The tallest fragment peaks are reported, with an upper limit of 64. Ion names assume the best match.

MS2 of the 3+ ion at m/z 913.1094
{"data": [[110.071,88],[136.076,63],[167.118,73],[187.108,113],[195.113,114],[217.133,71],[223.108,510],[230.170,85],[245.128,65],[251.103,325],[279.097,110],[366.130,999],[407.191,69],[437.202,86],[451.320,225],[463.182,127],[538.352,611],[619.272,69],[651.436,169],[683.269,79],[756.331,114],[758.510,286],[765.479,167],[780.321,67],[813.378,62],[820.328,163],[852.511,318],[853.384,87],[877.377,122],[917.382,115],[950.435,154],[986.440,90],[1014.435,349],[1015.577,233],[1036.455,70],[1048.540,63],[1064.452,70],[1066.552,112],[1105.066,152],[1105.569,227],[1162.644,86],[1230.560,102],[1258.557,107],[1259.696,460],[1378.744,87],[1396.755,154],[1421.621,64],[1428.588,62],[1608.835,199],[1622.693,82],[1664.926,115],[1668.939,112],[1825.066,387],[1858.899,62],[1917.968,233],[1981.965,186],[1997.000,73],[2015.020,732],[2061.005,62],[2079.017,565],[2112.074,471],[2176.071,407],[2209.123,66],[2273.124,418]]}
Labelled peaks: 110.071 -> imm. H, 136.076 -> imm. Y, 167.118 -> internal PP-CO, 195.113 -> internal PP, 217.133 -> internal PF-CO, 223.108 -> a2, 245.128 -> internal PF, 251.103 -> b2, 279.097 -> internal YD, 366.130 -> b3, 451.320 -> y1, 538.352 -> y2, 651.436 -> y3, 683.269 -> internal PPM[Oxidation]EPD, 765.479 -> y4, 852.511 -> y5, 1015.577 -> y6, 1162.644 -> y7, 1259.696 -> y8, 1378.744 -> y9-H2O, 1396.755 -> y9, 1608.835 -> y11, 1917.968 -> y14-CH4SO, 1981.965 -> y14, 2015.020 -> y15-CH4SO, 2061.005 -> y15-H2O, 2079.017 -> y15, 2112.074 -> y16-CH4SO, 2176.071 -> y16, 2209.123 -> y17-CH4SO, 2273.124 -> y17
Possible peptides:
- SYDVPPPPM[Oxidation]EPDHPFYSNISK[TMTpro] - 80%
- SYDVPPPP[Oxidation]MEPDHPFYSNISK[TMTpro] - 10%
The doubt is over which residue is modified.
Protein: Phosphoglycerate mutase 1 (Pgam1, P25113) | Residues: 118-138 | Species: Rattus norvegicus

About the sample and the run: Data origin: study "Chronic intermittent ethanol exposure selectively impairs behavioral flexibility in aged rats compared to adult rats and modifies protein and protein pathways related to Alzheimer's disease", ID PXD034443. Sample origin: Rattus norvegicus. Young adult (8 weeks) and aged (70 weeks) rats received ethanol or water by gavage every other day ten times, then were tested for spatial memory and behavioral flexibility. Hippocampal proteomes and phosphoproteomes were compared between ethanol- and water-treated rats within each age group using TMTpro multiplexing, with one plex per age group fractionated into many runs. Conditions of this sample: material: hippocampus; time: young adult (8 weeks old at start); tmt mix: ethanol gavage and water gavage rats; fraction: 15. enzyme=trypsin. The spectra were recorded on Q Exactive HF.